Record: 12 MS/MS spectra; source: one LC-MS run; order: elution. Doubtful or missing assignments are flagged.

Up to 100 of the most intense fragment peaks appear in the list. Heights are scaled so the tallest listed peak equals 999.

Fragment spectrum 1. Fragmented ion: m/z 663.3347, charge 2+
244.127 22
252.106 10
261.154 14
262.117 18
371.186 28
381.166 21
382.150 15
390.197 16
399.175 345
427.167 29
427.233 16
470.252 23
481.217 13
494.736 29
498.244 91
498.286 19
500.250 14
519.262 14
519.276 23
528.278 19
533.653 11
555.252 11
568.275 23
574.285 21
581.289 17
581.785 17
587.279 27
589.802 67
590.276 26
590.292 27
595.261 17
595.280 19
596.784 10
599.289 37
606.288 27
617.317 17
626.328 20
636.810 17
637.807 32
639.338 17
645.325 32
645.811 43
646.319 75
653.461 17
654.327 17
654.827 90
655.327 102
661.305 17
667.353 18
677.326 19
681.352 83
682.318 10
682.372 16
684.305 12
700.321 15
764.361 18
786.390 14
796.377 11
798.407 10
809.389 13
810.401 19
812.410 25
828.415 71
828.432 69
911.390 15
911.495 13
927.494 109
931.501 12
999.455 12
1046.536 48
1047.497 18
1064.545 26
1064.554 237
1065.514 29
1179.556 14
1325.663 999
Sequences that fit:
* FNHVFYKENK (confidence 0.99)
Annotated peaks: {"1325.663": "parent", "399.175": "b3", "1064.554": "y8", "927.494": "y7", "655.327": "parent-NH3^2 isotope", "498.244": "b4", "654.827": "parent-NH3^2", "681.352": "y5", "828.432": "y6", "589.802": "y9^2", "1046.536": "y8-H2O", "645.325": "b5", "1065.514": "b8", "371.186": "a3", "590.276": "b9^2", "568.275": "internal FYKE", "470.252": "a4", "244.127": "y2-NH3", "381.166": "b3-H2O", "810.401": "y6-H2O", "1047.497": "b8-H2O", "262.117": "b2", "617.317": "a5", "654.327": "parent-H2O^2", "390.197": "y3", "382.150": "b3-NH3", "261.154": "y2", "1179.556": "b9", "481.217": "b4-NH3", "252.106": "internal NH"}

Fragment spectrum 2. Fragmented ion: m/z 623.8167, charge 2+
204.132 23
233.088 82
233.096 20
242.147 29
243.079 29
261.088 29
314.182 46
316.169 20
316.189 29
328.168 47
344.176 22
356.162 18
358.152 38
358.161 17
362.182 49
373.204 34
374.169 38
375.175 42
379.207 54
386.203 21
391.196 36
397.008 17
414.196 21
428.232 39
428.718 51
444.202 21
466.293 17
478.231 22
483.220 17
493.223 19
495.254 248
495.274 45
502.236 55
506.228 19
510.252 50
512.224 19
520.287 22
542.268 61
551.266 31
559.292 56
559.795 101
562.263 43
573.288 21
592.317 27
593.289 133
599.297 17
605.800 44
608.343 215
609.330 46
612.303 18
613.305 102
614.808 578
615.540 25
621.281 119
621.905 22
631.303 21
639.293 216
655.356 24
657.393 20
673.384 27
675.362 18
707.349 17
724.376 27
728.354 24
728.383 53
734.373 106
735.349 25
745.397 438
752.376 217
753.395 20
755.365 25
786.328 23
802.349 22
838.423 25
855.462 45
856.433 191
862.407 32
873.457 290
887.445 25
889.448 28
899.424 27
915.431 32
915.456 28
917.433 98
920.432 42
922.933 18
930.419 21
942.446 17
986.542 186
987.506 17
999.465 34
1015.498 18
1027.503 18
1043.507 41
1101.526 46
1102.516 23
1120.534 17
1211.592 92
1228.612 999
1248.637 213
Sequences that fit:
* EMIQHIYQGK (confidence 0.99)
Annotated peaks: {"614.808": "parent-H2O^2", "745.397": "y6", "873.457": "y7", "495.254": "y4", "752.376": "b6", "639.293": "b5", "608.343": "y5", "856.433": "y7-NH3", "986.542": "y8", "621.281": "b5-H2O", "734.373": "b6-H2O", "542.268": "internal QHIY", "559.292": "y9^2", "502.236": "b4", "379.207": "internal IQH", "728.383": "y6-NH3", "428.718": "y7-NH3^2", "510.252": "internal MIQH", "314.182": "y3-H2O", "1043.507": "b8", "374.169": "b3", "373.204": "y6^2", "915.431": "b7", "243.079": "b2-H2O", "261.088": "b2", "724.376": "a6", "735.349": "b6-NH3", "887.445": "a7", "204.132": "y2", "478.231": "y4-NH3", "233.096": "a2", "356.162": "b3-H2O", "1015.498": "a8"}

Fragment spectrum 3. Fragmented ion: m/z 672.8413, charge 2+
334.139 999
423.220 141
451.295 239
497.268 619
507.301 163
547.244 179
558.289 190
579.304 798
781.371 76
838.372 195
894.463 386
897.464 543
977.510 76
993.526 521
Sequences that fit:
* STYVIC(+57.02)NGFKR (confidence 0.90)
Annotated peaks: {"334.139": "b3-H2O", "497.268": "y8^2", "993.526": "y8", "894.463": "y7", "838.372": "b7", "507.301": "y4", "781.371": "y6"}

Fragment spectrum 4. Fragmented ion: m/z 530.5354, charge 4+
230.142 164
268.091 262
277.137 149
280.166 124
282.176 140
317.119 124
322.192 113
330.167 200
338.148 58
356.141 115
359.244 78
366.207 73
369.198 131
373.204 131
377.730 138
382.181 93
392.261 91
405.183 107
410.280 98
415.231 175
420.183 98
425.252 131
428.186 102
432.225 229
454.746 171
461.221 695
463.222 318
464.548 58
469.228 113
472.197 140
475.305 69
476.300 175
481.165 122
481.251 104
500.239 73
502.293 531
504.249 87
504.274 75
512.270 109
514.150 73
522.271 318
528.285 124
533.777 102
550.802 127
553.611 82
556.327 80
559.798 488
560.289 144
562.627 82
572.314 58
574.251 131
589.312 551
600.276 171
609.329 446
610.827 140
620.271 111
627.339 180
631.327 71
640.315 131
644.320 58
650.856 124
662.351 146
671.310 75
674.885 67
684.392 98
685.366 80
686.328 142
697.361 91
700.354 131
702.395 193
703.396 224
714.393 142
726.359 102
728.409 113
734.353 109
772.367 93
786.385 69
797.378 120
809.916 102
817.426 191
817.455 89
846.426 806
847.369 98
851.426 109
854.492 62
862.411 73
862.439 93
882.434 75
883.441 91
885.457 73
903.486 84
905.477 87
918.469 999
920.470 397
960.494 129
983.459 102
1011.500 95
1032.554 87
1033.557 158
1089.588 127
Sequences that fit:
* VKQFPNSTVSITDIKPC(+57.02)GK (confidence 0.99)
Annotated peaks: {"918.469": "y8", "461.221": "y4", "589.312": "y5", "559.798": "y10^2", "609.329": "y11^2", "330.167": "internal ITD", "702.395": "y6", "817.426": "y7", "714.393": "b6", "700.354": "b13-H2O^2", "550.802": "y10-H2O^2", "650.856": "y12-H2O^2", "697.361": "b6-NH3", "685.366": "y6-NH3", "885.457": "b8-NH3", "631.327": "y17^3"}

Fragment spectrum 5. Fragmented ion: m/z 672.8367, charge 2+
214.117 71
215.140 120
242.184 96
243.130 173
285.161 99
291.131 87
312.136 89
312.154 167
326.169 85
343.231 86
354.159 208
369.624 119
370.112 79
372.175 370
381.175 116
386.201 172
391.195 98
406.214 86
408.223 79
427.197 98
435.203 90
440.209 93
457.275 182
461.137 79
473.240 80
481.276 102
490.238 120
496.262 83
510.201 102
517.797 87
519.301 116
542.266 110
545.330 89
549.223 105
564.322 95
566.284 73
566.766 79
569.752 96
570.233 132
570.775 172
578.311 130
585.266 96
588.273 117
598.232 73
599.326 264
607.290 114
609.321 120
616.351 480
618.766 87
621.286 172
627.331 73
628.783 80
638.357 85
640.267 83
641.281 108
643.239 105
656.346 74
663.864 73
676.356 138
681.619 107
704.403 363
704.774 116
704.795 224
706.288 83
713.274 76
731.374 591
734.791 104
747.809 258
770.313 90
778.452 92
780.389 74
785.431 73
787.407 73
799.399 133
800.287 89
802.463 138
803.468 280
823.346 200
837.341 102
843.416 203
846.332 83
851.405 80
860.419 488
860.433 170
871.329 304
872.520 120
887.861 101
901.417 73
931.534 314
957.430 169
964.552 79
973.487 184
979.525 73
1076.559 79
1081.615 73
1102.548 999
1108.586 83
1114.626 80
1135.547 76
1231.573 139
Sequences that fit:
* IEEIEDPLMQK (confidence 0.99)
Annotated peaks: {"1102.548": "y9", "731.374": "y6", "860.419": "y7", "616.351": "y5", "372.175": "b3", "599.326": "y5-NH3", "354.159": "b3-H2O", "973.487": "y8", "243.130": "b2", "1231.573": "y10", "215.140": "a2", "519.301": "y4", "607.290": "y10-H2O^2", "406.214": "y3", "326.169": "internal DPL"}

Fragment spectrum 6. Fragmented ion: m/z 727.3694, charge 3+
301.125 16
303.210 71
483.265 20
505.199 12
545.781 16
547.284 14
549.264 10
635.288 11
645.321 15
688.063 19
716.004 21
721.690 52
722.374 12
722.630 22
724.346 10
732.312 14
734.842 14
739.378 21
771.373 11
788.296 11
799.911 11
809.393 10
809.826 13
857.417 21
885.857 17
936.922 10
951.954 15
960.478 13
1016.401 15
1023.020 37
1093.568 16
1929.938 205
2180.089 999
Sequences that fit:
* HLTSTYATNVQWNVFDKR (confidence 0.60)
* none of these (confidence 0.40)
Annotated peaks: {"2180.089": "parent", "1929.938": "y16", "303.210": "y2", "721.690": "parent-NH3^3", "857.417": "b8-H2O", "739.378": "y12^2"}

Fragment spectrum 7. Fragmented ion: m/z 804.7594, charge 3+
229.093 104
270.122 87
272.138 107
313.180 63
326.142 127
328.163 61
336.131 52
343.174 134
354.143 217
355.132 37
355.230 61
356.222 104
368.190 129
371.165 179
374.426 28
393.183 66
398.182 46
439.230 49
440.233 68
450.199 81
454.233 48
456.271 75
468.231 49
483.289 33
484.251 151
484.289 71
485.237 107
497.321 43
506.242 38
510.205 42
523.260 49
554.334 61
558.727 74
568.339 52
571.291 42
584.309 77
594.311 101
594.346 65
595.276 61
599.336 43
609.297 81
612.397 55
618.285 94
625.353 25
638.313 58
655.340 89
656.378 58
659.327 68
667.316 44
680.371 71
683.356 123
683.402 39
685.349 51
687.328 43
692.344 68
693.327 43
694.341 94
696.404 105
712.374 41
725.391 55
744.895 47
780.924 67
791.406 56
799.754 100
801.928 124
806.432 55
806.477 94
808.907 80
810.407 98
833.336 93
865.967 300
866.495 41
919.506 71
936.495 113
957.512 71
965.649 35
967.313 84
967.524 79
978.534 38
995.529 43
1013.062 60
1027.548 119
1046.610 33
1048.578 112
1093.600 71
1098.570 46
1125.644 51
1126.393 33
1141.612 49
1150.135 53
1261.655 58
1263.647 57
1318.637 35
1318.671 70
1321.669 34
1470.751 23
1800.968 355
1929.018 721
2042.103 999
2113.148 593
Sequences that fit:
* GGNAALGAAIGAAVGGGTGALIGNKMDK (confidence 0.90)
Annotated peaks: {"2042.103": "y23", "1929.018": "y22", "2113.148": "y24", "1800.968": "y20", "354.143": "b5-NH3", "371.165": "b5", "484.251": "b6", "343.174": "a5", "683.356": "b9", "936.495": "y21^2", "1048.578": "y24-NH3^2", "229.093": "b3", "618.285": "y5-NH3", "1318.671": "y14", "692.344": "y6", "393.183": "y3", "595.276": "b8-NH3", "1261.655": "y13", "523.260": "b7-H2O", "744.895": "y16^2", "995.529": "b13", "1470.751": "y16-H2O"}

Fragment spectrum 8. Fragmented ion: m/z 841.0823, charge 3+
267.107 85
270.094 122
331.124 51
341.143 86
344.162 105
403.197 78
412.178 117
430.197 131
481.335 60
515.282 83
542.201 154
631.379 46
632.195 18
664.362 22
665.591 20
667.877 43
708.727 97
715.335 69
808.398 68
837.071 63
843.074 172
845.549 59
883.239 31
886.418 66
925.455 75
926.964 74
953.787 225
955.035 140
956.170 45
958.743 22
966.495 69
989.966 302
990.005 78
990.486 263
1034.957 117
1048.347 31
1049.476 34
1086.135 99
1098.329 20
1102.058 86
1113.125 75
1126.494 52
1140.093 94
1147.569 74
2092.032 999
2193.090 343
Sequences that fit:
* DNTVIESNVVNFQWDELDGAKK (confidence 0.60)
* none of these (confidence 0.40)
Annotated peaks: {"2092.032": "y18", "989.966": "y17^2", "430.197": "b4", "412.178": "b4-H2O", "925.455": "y16^2", "331.124": "b3", "631.379": "y6"}

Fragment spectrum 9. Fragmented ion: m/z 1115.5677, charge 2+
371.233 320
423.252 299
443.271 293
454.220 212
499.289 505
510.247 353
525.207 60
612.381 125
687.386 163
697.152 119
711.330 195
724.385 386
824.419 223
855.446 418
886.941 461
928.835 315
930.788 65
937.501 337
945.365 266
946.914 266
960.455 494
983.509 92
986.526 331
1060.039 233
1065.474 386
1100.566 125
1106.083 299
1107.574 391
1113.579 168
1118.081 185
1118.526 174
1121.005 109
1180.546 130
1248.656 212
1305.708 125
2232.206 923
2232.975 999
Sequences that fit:
* LSQIGIENQFYISNAELYK (confidence 0.90)
Annotated peaks: {"499.289": "b5", "855.446": "b8", "724.385": "b7-NH3", "937.501": "y8", "423.252": "y3", "824.419": "y7", "1113.579": "b10-NH3", "612.381": "b6", "1100.566": "y9", "983.509": "b9"}

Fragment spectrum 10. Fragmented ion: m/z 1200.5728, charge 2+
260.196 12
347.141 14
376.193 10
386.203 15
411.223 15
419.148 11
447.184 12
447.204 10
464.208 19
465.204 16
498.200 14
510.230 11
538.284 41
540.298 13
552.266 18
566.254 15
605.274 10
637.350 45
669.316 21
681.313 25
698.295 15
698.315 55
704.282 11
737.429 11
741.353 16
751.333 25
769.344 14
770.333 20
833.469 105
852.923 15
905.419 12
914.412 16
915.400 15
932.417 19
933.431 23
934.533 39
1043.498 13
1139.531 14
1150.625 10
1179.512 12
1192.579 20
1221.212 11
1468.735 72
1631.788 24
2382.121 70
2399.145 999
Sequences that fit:
* TSQFSFAYGDFSQTPVVDYIK (confidence 0.90)
Annotated peaks: {"833.469": "y7", "1468.735": "y13", "698.315": "b6", "637.350": "y5", "538.284": "y4", "934.533": "y8", "751.333": "b7-H2O", "1631.788": "y14", "932.417": "b8", "464.208": "b4", "741.353": "a7", "914.412": "b8-H2O", "411.223": "internal PVVD", "915.400": "b8-NH3", "769.344": "b7", "447.184": "b4-NH3", "260.196": "y2", "510.230": "internal QFSF"}

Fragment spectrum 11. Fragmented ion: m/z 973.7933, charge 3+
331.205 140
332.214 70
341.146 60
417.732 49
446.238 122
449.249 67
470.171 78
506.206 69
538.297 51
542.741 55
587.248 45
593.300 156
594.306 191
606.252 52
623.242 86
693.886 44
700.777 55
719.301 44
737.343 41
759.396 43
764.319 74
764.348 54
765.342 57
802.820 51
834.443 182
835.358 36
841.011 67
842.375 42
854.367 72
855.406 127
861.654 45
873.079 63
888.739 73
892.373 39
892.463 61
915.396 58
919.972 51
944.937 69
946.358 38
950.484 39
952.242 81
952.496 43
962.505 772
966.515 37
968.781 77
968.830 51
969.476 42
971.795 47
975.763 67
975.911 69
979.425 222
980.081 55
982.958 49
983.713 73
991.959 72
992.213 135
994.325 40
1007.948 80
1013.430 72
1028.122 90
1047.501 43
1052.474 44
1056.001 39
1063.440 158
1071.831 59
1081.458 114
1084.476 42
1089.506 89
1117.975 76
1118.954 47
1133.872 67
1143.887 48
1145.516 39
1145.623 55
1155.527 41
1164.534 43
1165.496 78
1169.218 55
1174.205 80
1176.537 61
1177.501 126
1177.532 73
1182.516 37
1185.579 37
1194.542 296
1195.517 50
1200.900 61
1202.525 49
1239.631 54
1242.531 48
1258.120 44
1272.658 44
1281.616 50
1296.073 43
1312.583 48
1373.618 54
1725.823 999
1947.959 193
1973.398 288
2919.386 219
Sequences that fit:
* LM(+15.99)NTENNFTLPGADM(+15.99)YLGAQLFDGVR (confidence 0.90)
Annotated peaks: {"1725.823": "y16", "962.505": "y9", "1194.542": "b10", "834.443": "y7", "1063.440": "b9-H2O", "593.300": "y5", "331.205": "y3", "446.238": "y4", "1081.458": "b9", "1177.532": "b10-NH3", "1176.537": "b10-H2O", "341.146": "internal PGAD", "538.297": "y10^2", "417.732": "y7^2", "587.248": "b5-H2O", "719.301": "b6"}

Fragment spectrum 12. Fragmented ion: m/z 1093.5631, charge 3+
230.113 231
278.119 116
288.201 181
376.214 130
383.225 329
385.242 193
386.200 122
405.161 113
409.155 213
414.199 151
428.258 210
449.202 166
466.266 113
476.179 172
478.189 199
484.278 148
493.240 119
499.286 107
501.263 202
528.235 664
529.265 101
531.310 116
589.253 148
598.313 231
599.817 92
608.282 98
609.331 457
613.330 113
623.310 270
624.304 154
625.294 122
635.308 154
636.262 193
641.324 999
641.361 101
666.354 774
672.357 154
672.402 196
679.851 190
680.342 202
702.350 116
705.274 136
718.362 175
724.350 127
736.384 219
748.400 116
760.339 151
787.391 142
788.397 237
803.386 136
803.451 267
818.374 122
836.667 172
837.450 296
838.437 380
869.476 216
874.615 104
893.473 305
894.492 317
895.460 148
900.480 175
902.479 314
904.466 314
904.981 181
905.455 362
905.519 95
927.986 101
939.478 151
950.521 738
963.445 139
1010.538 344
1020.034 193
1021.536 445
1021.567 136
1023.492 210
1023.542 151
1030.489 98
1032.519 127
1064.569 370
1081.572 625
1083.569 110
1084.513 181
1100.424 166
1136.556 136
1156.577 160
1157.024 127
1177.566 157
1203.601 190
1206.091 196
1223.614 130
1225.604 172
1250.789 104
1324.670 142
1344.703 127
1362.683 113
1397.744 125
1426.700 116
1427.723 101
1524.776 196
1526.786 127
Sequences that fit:
* NLGQDIPVLMNYLPSVVTTSDAGGGIGYTGIR (confidence 0.90)
Annotated peaks: {"641.324": "b6", "666.354": "y6", "950.521": "b9", "528.235": "b5", "1081.572": "b10", "609.331": "y5", "1021.536": "y11", "383.225": "internal PSVV", "904.466": "y19^2", "893.473": "y9", "837.450": "b8", "623.310": "b6-H2O", "409.155": "internal MNY", "428.258": "y4-H2O", "1524.776": "y16", "288.201": "y2", "1156.577": "y23-NH3^2", "624.304": "b6-NH3", "414.199": "internal LGQD", "895.460": "y19-H2O^2", "1324.670": "y14", "1136.556": "y12", "1223.614": "y13", "405.161": "internal TTSD", "613.330": "a6"}

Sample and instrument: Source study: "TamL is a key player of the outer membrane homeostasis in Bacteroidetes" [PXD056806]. Sample organism: Flavobacterium johnsoniae. Recorded for this sample: medium: CYE medium. Proteins were proteolysed with trypsin. The instrument was timsTOF Pro.